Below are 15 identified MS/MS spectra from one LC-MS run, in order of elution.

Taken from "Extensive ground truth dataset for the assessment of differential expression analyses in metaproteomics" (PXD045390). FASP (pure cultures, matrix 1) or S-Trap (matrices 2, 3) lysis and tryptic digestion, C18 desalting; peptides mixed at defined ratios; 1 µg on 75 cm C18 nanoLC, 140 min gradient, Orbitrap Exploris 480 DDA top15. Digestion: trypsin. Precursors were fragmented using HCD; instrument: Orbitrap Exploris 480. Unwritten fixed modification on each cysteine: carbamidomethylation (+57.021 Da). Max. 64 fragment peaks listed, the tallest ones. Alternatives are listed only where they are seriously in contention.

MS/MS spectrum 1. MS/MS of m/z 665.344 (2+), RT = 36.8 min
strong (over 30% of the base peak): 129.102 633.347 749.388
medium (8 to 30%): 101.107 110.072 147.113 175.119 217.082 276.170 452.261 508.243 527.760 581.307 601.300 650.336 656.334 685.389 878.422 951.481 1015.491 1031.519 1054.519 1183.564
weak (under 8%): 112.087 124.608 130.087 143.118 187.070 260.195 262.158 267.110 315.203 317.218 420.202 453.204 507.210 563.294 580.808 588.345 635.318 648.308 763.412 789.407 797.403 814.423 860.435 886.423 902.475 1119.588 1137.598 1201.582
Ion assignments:
m/z 147.113: y1
m/z 260.195: y2
m/z 317.218: y3
m/z 749.388: y7
m/z 878.422: y8
m/z 1015.491: y9
m/z 508.243: y9(2+)
m/z 1201.582: y11
m/z 601.300: y11(2+)
m/z 315.203: b3
m/z 452.261: b4
m/z 581.307: b5
m/z 1183.564: b11
m/z 129.102: y1-H2O
m/z 130.087: y1-NH3
m/z 635.318: y6-NH3
m/z 685.389: y7-CH4SO
m/z 860.435: y8-H2O
m/z 563.294: b5-H2O
m/z 101.107: a1
m/z 633.347: prec-CH4SO(2+)
m/z 656.334: prec-H2O(2+)
m/z 267.110: int. HE
m/z 110.072: imm(H)
Assignment: KSVHEPM[Oxidation]STGLK, probability 99%

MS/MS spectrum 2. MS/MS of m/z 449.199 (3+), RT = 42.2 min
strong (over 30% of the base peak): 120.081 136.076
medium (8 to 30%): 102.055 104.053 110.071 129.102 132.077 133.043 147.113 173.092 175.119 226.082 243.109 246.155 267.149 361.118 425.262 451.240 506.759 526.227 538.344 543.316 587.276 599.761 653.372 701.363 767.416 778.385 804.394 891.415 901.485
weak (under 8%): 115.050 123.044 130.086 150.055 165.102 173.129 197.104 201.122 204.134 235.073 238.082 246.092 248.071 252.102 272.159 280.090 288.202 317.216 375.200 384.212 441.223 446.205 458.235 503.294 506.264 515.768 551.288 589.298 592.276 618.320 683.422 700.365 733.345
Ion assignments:
m/z 175.119: y1
m/z 246.155: y2
m/z 375.200: y3
m/z 503.294: y4
m/z 618.320: y5
m/z 733.345: y6
m/z 891.415: y8
m/z 526.227: y9(2+)
m/z 599.761: y10(2+)
m/z 267.149: a2
m/z 102.055: imm(E)
m/z 120.081: imm(F)
m/z 133.043: imm(C(cam))
Assignment: FFCSADDKEAR, probability 99%
Probably co-isolated: MNDIHLR (2+, m/z 449.73): b2 246.092, y2 288.202, b3 361.118, y3 425.262, y4 538.344, y5 653.372, y6 767.416

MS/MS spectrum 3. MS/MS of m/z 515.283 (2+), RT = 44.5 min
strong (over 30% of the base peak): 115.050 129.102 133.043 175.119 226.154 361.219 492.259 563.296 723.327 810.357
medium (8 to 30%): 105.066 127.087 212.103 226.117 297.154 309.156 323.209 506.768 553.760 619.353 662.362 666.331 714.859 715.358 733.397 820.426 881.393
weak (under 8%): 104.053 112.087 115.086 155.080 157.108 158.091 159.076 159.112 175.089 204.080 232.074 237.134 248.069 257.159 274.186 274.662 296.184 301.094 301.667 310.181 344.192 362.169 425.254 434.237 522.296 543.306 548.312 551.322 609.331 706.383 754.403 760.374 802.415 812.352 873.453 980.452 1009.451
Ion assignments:
m/z 175.119: y1
m/z 760.374: y6
m/z 873.453: y7
m/z 543.306: b4
m/z 754.403: b6
m/z 157.108: y1-H2O
m/z 158.091: y1-NH3
m/z 506.768: prec-NH3(2+)
m/z 112.087: imm(R-NH3)
m/z 133.043: imm(C(cam))
Assignment: RLCLPNTR, probability 90%
Probably co-isolated: GGPPKPQASCAMSVR (3+, m/z 514.92): b2 115.050, b3 212.103, y2 274.186, b4 309.156, y3 361.219, y4 492.259, y5 563.296, b7 662.362, y6 723.327, b8 733.397, y7 810.357, b9 820.426, y8 881.393, y9 1009.451

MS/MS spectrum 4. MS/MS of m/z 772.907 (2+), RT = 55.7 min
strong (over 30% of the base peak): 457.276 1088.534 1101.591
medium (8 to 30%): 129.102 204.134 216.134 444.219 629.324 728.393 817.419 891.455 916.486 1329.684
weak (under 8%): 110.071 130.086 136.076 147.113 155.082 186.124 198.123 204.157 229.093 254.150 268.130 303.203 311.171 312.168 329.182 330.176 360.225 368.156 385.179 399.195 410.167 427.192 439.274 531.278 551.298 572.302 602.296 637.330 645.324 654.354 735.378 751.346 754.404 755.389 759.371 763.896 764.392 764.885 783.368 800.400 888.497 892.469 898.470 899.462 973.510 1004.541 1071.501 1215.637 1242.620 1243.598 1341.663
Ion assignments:
m/z 147.113: y1
m/z 204.134: y2
m/z 303.203: y3
m/z 360.225: y4
m/z 457.276: y5
m/z 572.302: y6
m/z 629.324: y7
m/z 728.393: y8
m/z 891.455: y9
m/z 1004.541: y10
m/z 1101.591: y11
m/z 551.298: y11(2+)
m/z 1215.637: y12
m/z 1329.684: y13
m/z 216.134: b2
m/z 330.176: b3
m/z 444.219: b4
m/z 654.354: b6
m/z 817.419: b7
m/z 916.486: b8
m/z 973.510: b9
m/z 1088.534: b10
m/z 129.102: y1-H2O
m/z 130.086: y1-NH3
m/z 186.124: y2-H2O
m/z 198.123: b2-H2O
m/z 312.168: b3-H2O
m/z 427.192: b4-NH3
m/z 637.330: b6-NH3
m/z 800.400: b7-NH3
m/z 898.470: b8-H2O
m/z 899.462: b8-NH3
m/z 1071.501: b10-NH3
m/z 888.497: a8
m/z 763.896: prec-H2O(2+)
m/z 764.392: prec-NH3(2+)
m/z 155.082: int. PG
m/z 229.093: int. NN
m/z 254.150: int. PGV
m/z 311.171: int. PGVG
m/z 645.324: int. PLYVGD
m/z 136.076: imm(Y)
Assignment: SKNNPLYVGDPGVGK, probability 99%

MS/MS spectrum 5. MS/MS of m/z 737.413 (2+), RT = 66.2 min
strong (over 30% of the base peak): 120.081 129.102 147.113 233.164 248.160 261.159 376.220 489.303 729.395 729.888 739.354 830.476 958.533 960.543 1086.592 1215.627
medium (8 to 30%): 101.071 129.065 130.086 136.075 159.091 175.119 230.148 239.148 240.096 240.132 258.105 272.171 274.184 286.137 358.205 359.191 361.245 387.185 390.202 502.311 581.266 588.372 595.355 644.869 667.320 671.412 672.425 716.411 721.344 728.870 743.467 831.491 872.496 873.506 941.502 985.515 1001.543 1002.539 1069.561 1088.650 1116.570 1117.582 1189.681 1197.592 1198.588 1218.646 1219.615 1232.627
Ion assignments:
m/z 147.113: y1
m/z 361.245: y3
m/z 286.137: b3
m/z 387.185: b4
m/z 129.102: y1-H2O
m/z 130.086: y1-NH3
m/z 1197.592: b11-NH3
m/z 359.191: a4
m/z 101.071: imm(Q)
m/z 1198.588: b11-NH3 13C
Assignment: ADVTKEQVLETLK, probability 85%

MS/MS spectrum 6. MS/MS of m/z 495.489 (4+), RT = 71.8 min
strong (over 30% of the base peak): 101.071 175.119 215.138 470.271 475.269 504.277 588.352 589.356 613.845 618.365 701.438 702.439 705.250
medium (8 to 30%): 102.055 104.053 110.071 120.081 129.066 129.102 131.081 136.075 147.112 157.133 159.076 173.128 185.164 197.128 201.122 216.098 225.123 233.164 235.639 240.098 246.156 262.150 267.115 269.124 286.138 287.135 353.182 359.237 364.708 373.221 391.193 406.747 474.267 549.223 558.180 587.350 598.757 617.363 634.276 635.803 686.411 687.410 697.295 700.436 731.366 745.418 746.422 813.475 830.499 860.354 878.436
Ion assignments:
m/z 175.119: y1
m/z 373.221: y3
m/z 470.271: y4
m/z 235.639: y4(2+)
m/z 549.223: b10(2+)
m/z 598.757: b11(2+)
m/z 634.276: b12(2+)
m/z 102.055: imm(E)
m/z 110.071: imm(H)
m/z 120.081: imm(F)
m/z 136.075: imm(Y)
Assignment: GGHADYHDPFVAEIPPTR, probability 90%

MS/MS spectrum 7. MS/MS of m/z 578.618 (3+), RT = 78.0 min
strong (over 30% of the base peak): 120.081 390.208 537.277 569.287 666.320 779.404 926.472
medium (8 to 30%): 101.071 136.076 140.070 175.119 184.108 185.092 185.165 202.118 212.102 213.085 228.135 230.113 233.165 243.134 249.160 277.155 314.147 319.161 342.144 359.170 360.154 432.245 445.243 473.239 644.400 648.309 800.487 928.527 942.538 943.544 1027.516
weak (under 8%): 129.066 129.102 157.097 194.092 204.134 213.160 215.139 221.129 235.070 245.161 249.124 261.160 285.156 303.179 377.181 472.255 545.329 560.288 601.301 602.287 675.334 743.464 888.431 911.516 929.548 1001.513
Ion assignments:
m/z 175.119: y1
m/z 560.288: y4
m/z 888.431: y7
m/z 1001.513: y8
m/z 277.155: b2
m/z 249.160: a2
m/z 101.071: imm(Q)
m/z 120.081: imm(F)
m/z 136.076: imm(Y)
Assignment: YLEPTEIAEQHFTR, probability 90%
Probably co-isolated: QTFLEFSQR (2+, m/z 578.29): b2 230.113, y2 303.179, b3 377.181, y3 390.208, y4 537.277, y5 666.320, y6 779.404, y7 926.472, y8 1027.516

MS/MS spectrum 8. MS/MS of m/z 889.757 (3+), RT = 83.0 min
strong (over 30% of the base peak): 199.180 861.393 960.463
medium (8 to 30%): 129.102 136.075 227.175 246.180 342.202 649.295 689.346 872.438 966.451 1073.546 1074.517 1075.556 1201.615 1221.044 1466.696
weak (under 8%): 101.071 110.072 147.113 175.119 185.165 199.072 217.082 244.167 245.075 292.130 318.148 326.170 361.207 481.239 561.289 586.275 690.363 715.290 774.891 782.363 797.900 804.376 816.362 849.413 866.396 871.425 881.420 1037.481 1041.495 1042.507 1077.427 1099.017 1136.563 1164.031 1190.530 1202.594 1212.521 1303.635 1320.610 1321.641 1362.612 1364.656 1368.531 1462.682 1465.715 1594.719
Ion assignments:
m/z 147.113: y1
m/z 246.180: y2
m/z 361.207: y3
m/z 561.289: y5
m/z 689.346: y6
m/z 804.376: y7
m/z 861.393: y8
m/z 960.463: y9
m/z 1073.546: y10
m/z 1201.615: y11
m/z 1364.656: y12
m/z 1465.715: y13
m/z 1041.495: y18(2+)
m/z 1099.017: y19(2+)
m/z 1221.044: y21(2+)
m/z 227.175: b2
m/z 342.202: b3
m/z 586.275: b5
m/z 816.362: b7
m/z 1594.719: b13
m/z 129.102: y1-H2O
m/z 1212.521: y21-NH3(2+)
m/z 199.180: a2
m/z 199.072: int. DT-H2O
m/z 217.082: int. DT
m/z 245.075: int. DE
m/z 292.130: int. YQ
m/z 101.071: imm(Q)
m/z 136.075: imm(Y)
Assignment: LIDEDTEEEKTYQIVGDQEADVK, probability 99%
From protein: Transcription elongation factor GreA (greA, Q1MDR7)

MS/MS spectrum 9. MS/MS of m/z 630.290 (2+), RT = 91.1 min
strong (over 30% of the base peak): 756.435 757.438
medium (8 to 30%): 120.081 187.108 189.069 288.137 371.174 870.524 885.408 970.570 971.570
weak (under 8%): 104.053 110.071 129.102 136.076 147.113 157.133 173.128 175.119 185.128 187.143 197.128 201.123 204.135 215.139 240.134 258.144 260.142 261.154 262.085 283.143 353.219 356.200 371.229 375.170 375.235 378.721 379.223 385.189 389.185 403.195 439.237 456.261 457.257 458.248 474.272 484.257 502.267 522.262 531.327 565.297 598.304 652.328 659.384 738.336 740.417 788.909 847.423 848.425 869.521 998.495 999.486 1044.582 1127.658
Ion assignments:
m/z 175.119: y1
m/z 522.262: y4
m/z 738.336: y6
m/z 885.408: y7
m/z 998.495: y8
m/z 262.085: b2
m/z 375.170: b3
m/z 104.053: imm(M)
m/z 120.081: imm(F)
Assignment: M[Oxidation]NLFTDFEAR, probability 90%
Probably co-isolated: MGVTLPQGVLSR (2+, m/z 629.35): b2 189.069, b3 288.137, y3 375.235, b4 389.185, b5 502.267, y5 531.327, y6 659.384, y7 756.435, y8 869.521, y9 970.570

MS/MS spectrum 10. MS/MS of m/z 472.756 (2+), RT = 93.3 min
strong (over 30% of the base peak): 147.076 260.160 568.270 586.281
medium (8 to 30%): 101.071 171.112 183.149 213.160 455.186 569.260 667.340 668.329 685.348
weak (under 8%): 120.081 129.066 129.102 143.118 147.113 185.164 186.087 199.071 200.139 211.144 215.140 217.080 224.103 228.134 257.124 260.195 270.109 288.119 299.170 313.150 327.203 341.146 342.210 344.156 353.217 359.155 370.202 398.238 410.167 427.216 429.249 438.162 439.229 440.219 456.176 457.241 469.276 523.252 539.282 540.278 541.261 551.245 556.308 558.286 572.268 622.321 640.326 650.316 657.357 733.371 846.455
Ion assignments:
m/z 147.076: y2
m/z 260.160: y3
m/z 217.080: b2
m/z 288.119: b3
m/z 359.155: b4
m/z 586.281: b6
m/z 685.348: b7
m/z 129.066: y2-H2O
m/z 199.071: b2-H2O
m/z 270.109: b3-H2O
m/z 341.146: b4-H2O
m/z 455.186: b5-H2O
m/z 456.176: b5-NH3
m/z 568.270: b6-H2O
m/z 569.260: b6-NH3
m/z 667.340: b7-H2O
m/z 668.329: b7-NH3
m/z 558.286: a6
m/z 657.357: a7
m/z 143.118: int. LG-CO
m/z 171.112: int. LG
m/z 185.164: int. IV-CO
m/z 186.087: int. AN
m/z 200.139: int. NI-CO
m/z 213.160: int. IV
m/z 228.134: int. NI
m/z 257.124: int. AAN
m/z 299.170: int. ANI
m/z 327.203: int. NIV
m/z 344.156: int. SAAN
m/z 398.238: int. ANIV
Assignment: ESAANIVLGA, probability 99%

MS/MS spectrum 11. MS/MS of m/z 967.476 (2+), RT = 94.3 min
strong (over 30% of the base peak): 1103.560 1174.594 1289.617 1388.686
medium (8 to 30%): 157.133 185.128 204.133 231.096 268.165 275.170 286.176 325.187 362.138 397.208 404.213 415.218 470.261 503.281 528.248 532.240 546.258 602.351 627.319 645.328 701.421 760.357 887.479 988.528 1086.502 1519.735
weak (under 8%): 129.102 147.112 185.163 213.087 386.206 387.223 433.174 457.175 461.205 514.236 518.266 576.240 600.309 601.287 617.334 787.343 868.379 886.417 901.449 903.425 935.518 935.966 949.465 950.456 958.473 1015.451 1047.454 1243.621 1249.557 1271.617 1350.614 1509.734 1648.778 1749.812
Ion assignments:
m/z 147.112: y1
m/z 204.133: y2
m/z 275.170: y3
m/z 404.213: y4
m/z 503.281: y5
m/z 602.351: y6
m/z 701.421: y7
m/z 887.479: y9
m/z 988.528: y10
m/z 1103.560: y11
m/z 1174.594: y12
m/z 1289.617: y13
m/z 1388.686: y14
m/z 1519.735: y15
m/z 1648.778: y16
m/z 1749.812: y17
m/z 185.128: b2
m/z 286.176: b3
m/z 415.218: b4
m/z 546.258: b5
m/z 645.328: b6
m/z 760.357: b7
m/z 1047.454: b10
m/z 129.102: y1-H2O
m/z 386.206: y4-H2O
m/z 1271.617: y13-H2O
m/z 268.165: b3-H2O
m/z 397.208: b4-H2O
m/z 528.248: b5-H2O
m/z 627.319: b6-H2O
m/z 157.133: a2
m/z 387.223: a4
m/z 518.266: a5
m/z 617.334: a6
m/z 958.473: prec-H2O(2+)
m/z 213.087: int. TE-H2O
m/z 231.096: int. TE
m/z 362.138: int. TEM
m/z 461.205: int. TEMV
Assignment: AITEMVDADTGEVVVEAGK, probability 99%

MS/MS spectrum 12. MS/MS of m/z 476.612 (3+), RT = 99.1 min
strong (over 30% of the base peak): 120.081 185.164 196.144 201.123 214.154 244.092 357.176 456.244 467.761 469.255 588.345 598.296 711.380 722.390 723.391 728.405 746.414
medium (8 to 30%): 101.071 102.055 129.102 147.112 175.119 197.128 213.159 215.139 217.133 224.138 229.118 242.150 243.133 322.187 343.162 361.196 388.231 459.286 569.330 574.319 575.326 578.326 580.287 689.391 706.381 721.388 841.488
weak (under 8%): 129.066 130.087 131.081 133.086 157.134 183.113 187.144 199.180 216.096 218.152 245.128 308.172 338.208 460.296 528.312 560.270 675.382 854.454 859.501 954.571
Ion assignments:
m/z 175.119: y1
m/z 388.231: y3
m/z 588.345: y5
m/z 689.391: y6
m/z 746.414: y7
m/z 859.501: y8
m/z 213.159: b2
m/z 456.244: b4
m/z 569.330: b5
m/z 728.405: y7-H2O
m/z 841.488: y8-H2O
m/z 954.571: y9-H2O
m/z 185.164: a2
m/z 343.162: int. VNE
m/z 357.176: int. NEL
m/z 102.055: imm(E)
Assignment: IVNELIGTISNVR, probability 99%

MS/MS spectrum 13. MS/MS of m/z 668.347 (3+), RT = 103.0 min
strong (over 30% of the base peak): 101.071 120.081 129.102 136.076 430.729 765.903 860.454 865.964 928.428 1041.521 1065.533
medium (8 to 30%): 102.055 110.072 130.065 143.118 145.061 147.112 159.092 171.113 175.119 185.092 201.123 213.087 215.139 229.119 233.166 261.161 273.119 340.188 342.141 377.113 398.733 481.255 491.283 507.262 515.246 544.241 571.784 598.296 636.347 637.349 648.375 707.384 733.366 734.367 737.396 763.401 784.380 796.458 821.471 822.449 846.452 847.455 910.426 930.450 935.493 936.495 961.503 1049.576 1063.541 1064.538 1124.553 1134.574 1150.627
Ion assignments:
m/z 175.119: y1
m/z 737.396: y12(2+)
m/z 765.903: y13(2+)
m/z 822.449: y14(2+)
m/z 865.964: y15(2+)
m/z 145.061: b2
m/z 273.119: b3
m/z 342.141: b4-H2O
m/z 101.071: imm(Q)
m/z 102.055: imm(E)
m/z 120.081: imm(F)
Assignment: SGQSIGSVLDEVQQFRPR, probability 90%
Probably co-isolated: LFAHEWSGITPDIM[Oxidation]AVAK (3+, m/z 668.01): y1 147.112, b2 261.161, b5 598.296, y6 648.375, y7 763.401, b6 784.380, y8 860.454, b8 928.428, y9 961.503, b9 1041.521

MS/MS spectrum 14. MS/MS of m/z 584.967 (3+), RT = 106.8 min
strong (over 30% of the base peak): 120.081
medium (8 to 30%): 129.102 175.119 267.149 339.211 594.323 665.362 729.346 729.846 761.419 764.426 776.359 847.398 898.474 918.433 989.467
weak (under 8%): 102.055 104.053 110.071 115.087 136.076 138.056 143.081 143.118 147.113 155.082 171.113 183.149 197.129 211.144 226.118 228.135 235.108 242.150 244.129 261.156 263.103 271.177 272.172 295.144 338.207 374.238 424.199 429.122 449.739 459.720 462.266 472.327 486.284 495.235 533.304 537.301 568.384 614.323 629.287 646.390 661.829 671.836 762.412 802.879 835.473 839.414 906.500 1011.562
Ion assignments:
m/z 147.113: y1
m/z 261.156: y2
m/z 374.238: y3
m/z 537.301: y4
m/z 594.323: y5
m/z 665.362: y6
m/z 764.426: y7
m/z 835.473: y8
m/z 906.500: y9
m/z 629.287: b5
m/z 776.359: b6
m/z 847.398: b7
m/z 424.199: b7(2+)
m/z 918.433: b8
m/z 459.720: b8(2+)
m/z 989.467: b9
m/z 495.235: b9(2+)
m/z 129.102: y1-H2O
m/z 244.129: y2-NH3
m/z 115.087: int. AA-CO
m/z 143.081: int. AA
m/z 143.118: int. AV-CO
m/z 171.113: int. AV
m/z 228.135: int. LN
m/z 235.108: int. DF-CO
m/z 242.150: int. AAV
m/z 263.103: int. DF
m/z 102.055: imm(E)
m/z 120.081: imm(F)
m/z 136.076: imm(Y)
Assignment: LREDDFAAAVAGYLNK, probability 99%
Probably co-isolated: FFDDSELHDLASSIR (3+, m/z 584.61): y1 175.119, b2 295.144, y4 462.266, y5 533.304, y6 646.390, y7 761.419, y8 898.474, y9 1011.562

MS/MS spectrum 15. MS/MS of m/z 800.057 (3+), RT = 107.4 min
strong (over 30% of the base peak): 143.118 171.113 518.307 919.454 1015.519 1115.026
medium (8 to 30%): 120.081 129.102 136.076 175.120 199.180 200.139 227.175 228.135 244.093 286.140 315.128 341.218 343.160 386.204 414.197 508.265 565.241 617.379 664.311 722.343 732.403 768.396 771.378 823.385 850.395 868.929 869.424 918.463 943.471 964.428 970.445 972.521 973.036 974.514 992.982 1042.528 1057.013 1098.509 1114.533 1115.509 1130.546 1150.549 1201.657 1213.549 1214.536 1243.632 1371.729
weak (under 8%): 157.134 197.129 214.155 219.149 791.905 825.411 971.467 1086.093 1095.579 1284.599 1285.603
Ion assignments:
m/z 175.120: y1
m/z 518.307: y4
m/z 617.379: y5
m/z 732.403: y6
m/z 918.463: y8
m/z 1015.519: y9
m/z 508.265: y9(2+)
m/z 1130.546: y10
m/z 1243.632: y11
m/z 1371.729: y12
m/z 825.411: y14(2+)
m/z 868.929: y15(2+)
m/z 919.454: y16(2+)
m/z 992.982: y17(2+)
m/z 1057.013: y19(2+)
m/z 1114.533: y20(2+)
m/z 171.113: b2
m/z 286.140: b3
m/z 343.160: b4
m/z 414.197: b5
m/z 143.118: a2
m/z 386.204: a5
m/z 197.129: int. VP
m/z 244.093: int. ADG
m/z 315.128: int. ADGA
m/z 120.081: imm(F)
m/z 136.076: imm(Y)
m/z 869.424: y15(2+) 13C
m/z 1115.026: y20(2+) 13C
Assignment: VADGAFTSDYKLDPGEDVPVFR, probability 99%